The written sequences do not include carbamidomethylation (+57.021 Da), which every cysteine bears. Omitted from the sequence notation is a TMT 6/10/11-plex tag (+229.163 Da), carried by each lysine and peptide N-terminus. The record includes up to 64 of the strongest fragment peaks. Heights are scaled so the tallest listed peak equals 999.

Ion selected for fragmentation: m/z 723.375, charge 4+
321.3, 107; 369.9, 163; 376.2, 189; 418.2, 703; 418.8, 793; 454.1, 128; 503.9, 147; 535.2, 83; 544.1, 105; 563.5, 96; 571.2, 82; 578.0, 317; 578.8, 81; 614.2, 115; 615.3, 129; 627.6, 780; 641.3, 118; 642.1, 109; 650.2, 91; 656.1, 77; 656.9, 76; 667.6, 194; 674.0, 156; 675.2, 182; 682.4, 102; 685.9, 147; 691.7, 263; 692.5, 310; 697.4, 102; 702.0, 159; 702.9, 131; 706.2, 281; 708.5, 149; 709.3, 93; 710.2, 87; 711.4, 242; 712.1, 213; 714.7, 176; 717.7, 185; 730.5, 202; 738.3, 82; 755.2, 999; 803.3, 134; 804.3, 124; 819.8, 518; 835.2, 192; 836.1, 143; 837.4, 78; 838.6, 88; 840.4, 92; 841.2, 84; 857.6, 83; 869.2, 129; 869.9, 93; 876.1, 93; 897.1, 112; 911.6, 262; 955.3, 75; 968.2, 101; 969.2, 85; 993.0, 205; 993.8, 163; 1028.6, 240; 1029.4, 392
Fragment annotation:
y5++ 369.9
y1 376.2
y6++ 418.2
b7++ 578.0
b8++ 627.6
y4 641.3
y13++ 755.2
y14++ 819.8
b12++ 840.4
y15++ 869.2
b13++ 876.1
b14++ 911.6
b15++ 993.0
b16++ 1028.6
ID: EVYTDMWVEPEAAAYAPPPPAK
Confidence: 0.99
Modifications: only the fixed ones; Theoretical neutral mass: 2889.4665 Da; Share of listed intensity explained: 39%; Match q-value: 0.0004; Protein match: DNA (cytosine-5)-methyltransferase 3A (Dnmt3a, O88508); Position in protein: 430-451; Species: Mus musculus; Order not shown by the fragments: E1-W7, P10-A12, P19-A21

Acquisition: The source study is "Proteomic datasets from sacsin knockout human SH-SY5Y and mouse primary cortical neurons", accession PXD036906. The sample analysed here came from Mus musculus. The protease used was trypsin. These are CID spectra. MS2 resolution: low (0.5 m/z tolerance).